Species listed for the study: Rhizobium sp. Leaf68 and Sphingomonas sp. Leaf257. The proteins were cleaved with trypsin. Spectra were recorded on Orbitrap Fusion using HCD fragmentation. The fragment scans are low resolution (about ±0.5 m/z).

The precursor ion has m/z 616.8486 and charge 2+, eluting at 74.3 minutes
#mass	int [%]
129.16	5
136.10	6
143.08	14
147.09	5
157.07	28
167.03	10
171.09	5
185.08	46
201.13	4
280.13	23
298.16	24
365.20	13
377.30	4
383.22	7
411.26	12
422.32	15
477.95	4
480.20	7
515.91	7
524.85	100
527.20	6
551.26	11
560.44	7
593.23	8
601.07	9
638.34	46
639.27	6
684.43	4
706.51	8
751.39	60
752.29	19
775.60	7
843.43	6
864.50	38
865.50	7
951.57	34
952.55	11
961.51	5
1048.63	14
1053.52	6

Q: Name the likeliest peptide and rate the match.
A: IAPSILSADFAK [very strong]

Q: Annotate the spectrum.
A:
147.09 → y1+
365.20 → y3+
480.20 → y4+
551.26 → y5+
638.34 → y6+
751.39 → y7+
864.50 → y8+
951.57 → y9+
1048.63 → y10+
524.85 → y10++
560.44 → y11++
185.08 → b2+
129.16 → y1-H2O+
201.13 → y2-NH3+
515.91 → y10-H2O++
167.03 → b2-H2O+
157.07 → a2+
639.27 → y6+ iso1
752.29 → y7+ iso1
865.50 → y8+ iso1
952.55 → y9+ iso1

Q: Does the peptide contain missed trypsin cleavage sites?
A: No.

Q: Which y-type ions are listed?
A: y1, y3, y4, y5, y6, y7, y8, y9, y10 and y11.

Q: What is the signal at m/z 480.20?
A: Ion y4+ is the peak at m/z 480.20: the last 4 residues (DFAK), charge 1+.